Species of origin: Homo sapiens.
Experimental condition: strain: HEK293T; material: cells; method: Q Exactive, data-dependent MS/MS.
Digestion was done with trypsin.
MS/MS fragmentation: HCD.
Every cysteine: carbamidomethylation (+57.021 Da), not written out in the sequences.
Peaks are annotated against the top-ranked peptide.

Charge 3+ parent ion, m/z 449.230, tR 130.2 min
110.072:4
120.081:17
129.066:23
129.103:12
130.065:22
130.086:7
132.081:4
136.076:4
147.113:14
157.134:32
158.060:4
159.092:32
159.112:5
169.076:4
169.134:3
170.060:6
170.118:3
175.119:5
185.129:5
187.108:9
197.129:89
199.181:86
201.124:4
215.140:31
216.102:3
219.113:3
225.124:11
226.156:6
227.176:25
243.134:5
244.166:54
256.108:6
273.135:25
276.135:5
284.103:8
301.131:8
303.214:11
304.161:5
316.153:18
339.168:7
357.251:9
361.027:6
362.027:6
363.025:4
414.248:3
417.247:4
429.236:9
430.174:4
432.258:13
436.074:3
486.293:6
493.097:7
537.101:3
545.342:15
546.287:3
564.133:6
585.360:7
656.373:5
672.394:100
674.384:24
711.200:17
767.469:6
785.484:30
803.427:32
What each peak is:
* 147.113 = y1 +K
* 303.214 = y2 +R
* 432.258 = y3 +E
* 545.342 = y4 +L
* 674.384 = y5 +E
* 803.427 = y6 +E
* 243.134 = b2 +EI
* 129.103 = y1-18
* 130.086 = y1-17
* 414.248 = y3-18
* 656.373 = y5-18
* 225.124 = b2-18
* 339.168 = b3-18
* 215.140 = a2
* 430.174 = int(NWE)
* 159.092 = imm W
Sequence: EINWEELERK (firm, 99%)
Chemical formula: C59H92N16O20
Calculated mass: 1344.6674 Da
Explained intensity: 24%
Bonds covered: 7 of 9
Protein match: Protein kinase C theta type (PRKCQ, Q04759)
Organism: Homo sapiens
Residues whose order the peaks leave open: E1-I2, N3-W4